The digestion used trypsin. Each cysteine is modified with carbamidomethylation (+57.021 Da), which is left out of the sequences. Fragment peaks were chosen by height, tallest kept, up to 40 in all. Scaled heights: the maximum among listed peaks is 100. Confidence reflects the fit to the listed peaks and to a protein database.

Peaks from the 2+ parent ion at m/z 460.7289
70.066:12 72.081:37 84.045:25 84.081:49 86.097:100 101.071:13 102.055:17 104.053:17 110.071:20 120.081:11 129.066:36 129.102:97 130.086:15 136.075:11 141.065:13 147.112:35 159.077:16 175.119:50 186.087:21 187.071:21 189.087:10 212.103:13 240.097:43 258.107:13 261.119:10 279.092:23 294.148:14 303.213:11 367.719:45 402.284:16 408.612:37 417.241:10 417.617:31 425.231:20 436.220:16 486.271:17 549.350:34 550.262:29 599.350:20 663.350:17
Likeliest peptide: EQINAAM[Oxidation]K
Match confidence: 0.99
Runners-up: none
Modifications: oxidation on M7 | Chemical formula: C37H65N11O14S | Calculated mass: 919.4433 Da | Precursor mass error: -0.1 ppm | Matched intensity: 50% | Backbone bonds with an ion: 5 of 7 | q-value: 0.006
Peak identities:
70.066 12 n/a
72.081 37 n/a
84.045 25 imm(E-H2O)
84.081 49 imm(K-NH3)
86.097 100 imm(L/I)
101.071 13 imm(Q)
102.055 17 a1
104.053 17 imm(M)
110.071 20 n/a
120.081 11 n/a
129.066 36 n/a
129.102 97 y1-H2O
130.086 15 y1-NH3
136.075 11 n/a
141.065 13 n/a
147.112 35 y1
159.077 16 n/a
175.119 50 n/a
186.087 21 n/a
187.071 21 n/a
189.087 10 n/a
212.103 13 n/a
240.097 43 b2-H2O
258.107 13 b2
261.119 10 n/a
279.092 23 n/a
294.148 14 y2
303.213 11 n/a
367.719 45 n/a
402.284 16 n/a
408.612 37 n/a
417.241 10 n/a
417.617 31 n/a
425.231 20 n/a
436.220 16 y4
486.271 17 n/a
549.350 34 n/a
550.262 29 y5
599.350 20 y6-CH4SO
663.350 17 y6